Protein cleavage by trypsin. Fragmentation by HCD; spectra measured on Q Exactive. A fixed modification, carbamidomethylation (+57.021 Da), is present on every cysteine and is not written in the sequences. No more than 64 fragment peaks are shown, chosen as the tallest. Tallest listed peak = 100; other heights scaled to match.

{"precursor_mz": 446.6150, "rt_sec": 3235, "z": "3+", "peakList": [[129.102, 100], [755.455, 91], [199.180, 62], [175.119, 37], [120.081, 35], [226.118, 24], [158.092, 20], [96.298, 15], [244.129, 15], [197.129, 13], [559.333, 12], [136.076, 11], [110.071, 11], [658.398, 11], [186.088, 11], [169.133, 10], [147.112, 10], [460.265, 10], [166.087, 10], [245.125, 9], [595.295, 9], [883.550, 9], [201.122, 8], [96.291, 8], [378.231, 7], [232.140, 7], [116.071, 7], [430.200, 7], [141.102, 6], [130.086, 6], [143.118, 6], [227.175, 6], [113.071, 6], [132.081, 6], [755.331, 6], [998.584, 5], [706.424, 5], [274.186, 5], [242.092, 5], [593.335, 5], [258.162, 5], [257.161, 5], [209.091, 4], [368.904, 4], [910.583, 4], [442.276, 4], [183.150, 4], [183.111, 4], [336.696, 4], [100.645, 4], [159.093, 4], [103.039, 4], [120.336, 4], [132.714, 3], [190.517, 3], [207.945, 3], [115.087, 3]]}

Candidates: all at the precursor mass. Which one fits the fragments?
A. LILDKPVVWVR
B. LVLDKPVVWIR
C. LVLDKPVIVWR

Selected: A, LILDKPVVWVR. Counting the matched b and y ions gives 11 for A, 1 for B and 2 for C.

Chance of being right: 0.99
Peak annotations:
| m/z | ion |
|---|---|
| 755.455 | y6 |
| 199.180 | a2 |
| 175.119 | y1 |
| 158.092 | y1-NH3 |
| 244.129 | DK internal |
| 197.129 | PV internal |
| 559.333 | y4 |
| 658.398 | y5 |
| 169.133 | PV-CO internal |
| 460.265 | y3 |
| 883.550 | y7 |
| 378.231 | y6++ |
| 227.175 | b2 |
| 998.584 | y8 |
| 274.186 | y2 |
| 257.161 | y2-NH3 |
| 442.276 | y7++ |
| 159.093 | immonium W |